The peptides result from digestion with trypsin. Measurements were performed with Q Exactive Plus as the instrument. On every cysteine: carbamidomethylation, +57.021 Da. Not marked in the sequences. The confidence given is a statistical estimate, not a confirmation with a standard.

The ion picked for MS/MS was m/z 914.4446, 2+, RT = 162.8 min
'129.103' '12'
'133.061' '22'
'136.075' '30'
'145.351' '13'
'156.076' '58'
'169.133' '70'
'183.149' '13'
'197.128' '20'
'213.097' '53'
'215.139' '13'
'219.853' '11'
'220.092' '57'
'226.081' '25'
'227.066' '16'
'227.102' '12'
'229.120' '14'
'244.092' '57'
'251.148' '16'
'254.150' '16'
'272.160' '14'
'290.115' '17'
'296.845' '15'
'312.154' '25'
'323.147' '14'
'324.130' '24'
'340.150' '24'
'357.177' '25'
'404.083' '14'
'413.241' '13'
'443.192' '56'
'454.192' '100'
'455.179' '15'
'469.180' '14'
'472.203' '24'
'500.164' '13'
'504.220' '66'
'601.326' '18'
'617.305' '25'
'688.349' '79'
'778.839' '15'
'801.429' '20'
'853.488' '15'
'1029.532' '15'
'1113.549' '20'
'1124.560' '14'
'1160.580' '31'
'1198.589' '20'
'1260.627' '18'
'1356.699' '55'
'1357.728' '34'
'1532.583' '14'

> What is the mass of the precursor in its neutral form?
Neutral mass: 1826.875 Da; formula: (m/z − 1.00728) × 2.

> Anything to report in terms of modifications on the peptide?
Negative.

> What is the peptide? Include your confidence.
QDLDPVMDLLALYQGH (90%)

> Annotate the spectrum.
454.192 b4-18 | 688.349 y6 | 169.133 PV-28 internal | 504.220 y4 | 156.076 y1 | 244.092 b2 | 1356.699 y12 | 213.097 y2 | 1160.580 y10 | 136.075 Imm-Y | 226.081 b2-18 | 312.154 DPV internal | 357.177 b3 | 617.305 y5 | 324.130 y3-17 | 340.150 b3-17 | 472.203 b4 | 197.128 PV internal | 801.429 y7 | 227.066 b2-17 | 455.179 b4-17 | 1029.532 y9 | 323.147 y3-18 | 229.120 DL internal | 413.241 DLLA internal

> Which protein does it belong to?
Sorting nexin-18 (Snx18, Q91ZR2), residues 503 to 518.

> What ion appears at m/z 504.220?
m/z 504.220: y4, the last 4 residues (YQGH), charge 1+.